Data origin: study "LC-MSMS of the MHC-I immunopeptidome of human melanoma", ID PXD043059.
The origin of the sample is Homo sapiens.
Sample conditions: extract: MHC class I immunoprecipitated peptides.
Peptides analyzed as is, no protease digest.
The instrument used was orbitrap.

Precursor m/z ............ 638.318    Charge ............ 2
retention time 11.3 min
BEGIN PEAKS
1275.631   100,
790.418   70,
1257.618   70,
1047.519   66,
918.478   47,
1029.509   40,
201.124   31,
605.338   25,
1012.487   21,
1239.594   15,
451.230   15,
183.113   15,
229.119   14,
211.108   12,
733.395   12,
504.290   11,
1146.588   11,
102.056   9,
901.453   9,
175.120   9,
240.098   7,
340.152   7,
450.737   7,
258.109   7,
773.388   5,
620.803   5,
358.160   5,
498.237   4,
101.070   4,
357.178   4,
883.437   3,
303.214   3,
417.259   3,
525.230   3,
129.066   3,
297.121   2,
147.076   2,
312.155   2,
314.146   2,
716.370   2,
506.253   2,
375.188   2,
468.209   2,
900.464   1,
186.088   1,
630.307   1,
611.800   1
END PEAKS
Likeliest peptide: EVEQGQTSNKR
Estimated confidence: confident
PTMs: none; Explained intensity: 79%; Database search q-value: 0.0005; Species: Homo sapiens
Fragment assignments:
y1: 175.12
y2: 303.21
y3: 417.26
y4: 504.29
y5: 605.34
y6: 733.40
y7: 790.42
y8: 918.48
y9: 1047.52
y10: 1146.59
b2: 229.12
b3: 358.16
y6-NH3: 716.37
y7-NH3: 773.39
y8-H2O: 900.46
y8-NH3: 901.45
y8-H2O²⁺: 450.74
y8-NH3²⁺: 451.23
y9-H2O: 1029.51
b2-H2O: 211.11
b3-H2O: 340.15
b4-H2O: 468.21
b5-H2O: 525.23
a1: 102.06
a2: 201.12
prec: 1275.63
internal QG: 186.09
internal EQ-H2O: 240.10
internal EQ: 258.11
internal QGQ: 314.15
internal VEQ: 357.18
immonium Q: 101.07